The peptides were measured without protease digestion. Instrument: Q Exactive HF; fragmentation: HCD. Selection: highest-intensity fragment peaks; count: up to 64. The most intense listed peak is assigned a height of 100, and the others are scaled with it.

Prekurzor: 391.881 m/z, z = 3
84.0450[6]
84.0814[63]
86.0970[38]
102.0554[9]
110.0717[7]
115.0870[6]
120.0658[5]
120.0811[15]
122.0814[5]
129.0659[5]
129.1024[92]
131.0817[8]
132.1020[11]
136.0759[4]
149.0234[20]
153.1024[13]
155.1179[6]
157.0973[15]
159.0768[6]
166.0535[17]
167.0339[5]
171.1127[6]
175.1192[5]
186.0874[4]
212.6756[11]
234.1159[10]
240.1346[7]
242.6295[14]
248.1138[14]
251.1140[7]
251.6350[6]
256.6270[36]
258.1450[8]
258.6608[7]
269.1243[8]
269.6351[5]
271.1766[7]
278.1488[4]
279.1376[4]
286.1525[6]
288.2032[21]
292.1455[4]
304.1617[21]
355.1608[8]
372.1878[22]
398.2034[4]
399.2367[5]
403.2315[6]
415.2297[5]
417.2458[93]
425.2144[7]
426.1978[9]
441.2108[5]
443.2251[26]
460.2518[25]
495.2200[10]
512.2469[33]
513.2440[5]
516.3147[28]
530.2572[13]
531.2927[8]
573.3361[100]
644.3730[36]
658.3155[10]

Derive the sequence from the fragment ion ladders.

Since the precursor at m/z 391.881 has charge 3+, its neutral mass is 1172.621 Da.

From a start of water plus a proton (19.018), the y ions read from the C-terminal end:
y1 132.1020: +113.0842 = L/I
y2 288.2032: +156.1012 = R
y3 417.2458: +129.0426 = E
y4 516.3147: +99.0689 = V
y5 573.3361: +57.0214 = G
y6 644.3730: +71.0369 = A
Remainder from the last y ion to MH+: 529.26 = a gap, not read here

b ladder (N-terminus first), start = proton (1.007):
b2 258.1450: +257.1377 = a gap, perhaps E + K, or R + T
b3 372.1878: +114.0428 = N
b4 443.2251: +71.0373 = A
b5 530.2572: +87.0321 = S
b? 658.3155: +128.0583 = a gap, perhaps Q, or A + G

What the steps support is {257.1377}NASAGVERL; they leave the rest open. Mass does not tell L from I, so L stands for either.

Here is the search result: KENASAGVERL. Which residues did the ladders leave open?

KE weighs 257.138, for the gap of 257.1377.
Peptide mass: 1172.615 Da (calculated).

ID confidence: 0.99
Ions assigned:
  132.10 y(1)
  288.20 y(2)
  417.25 y(3)
  516.31 y(4)
  258.66 y(4)++
  573.34 y(5)
  644.37 y(6)
  258.15 b(2)
  372.19 b(3)
  443.23 b(4)
  530.26 b(5)
  658.32 b(7)
  271.18 y(2)-NH3
  399.24 y(3)-H2O
  240.13 b(2)-H2O
  355.16 b(3)-NH3
  425.21 b(4)-H2O
  426.20 b(4)-NH3
  512.25 b(5)-H2O
  256.63 b(5)-H2O++
  292.15 b(6)-H2O++
  415.23 a(4)
  129.07 internal-AG
  129.10 internal-GV-CO
  131.08 internal-AS-CO
  157.10 internal-GV
  159.08 internal-AS
  186.09 internal-NA
  286.15 internal-ER
  84.05 imm. E-H2O
  84.08 imm. K-NH3
  86.10 imm. L/I
  102.06 imm. E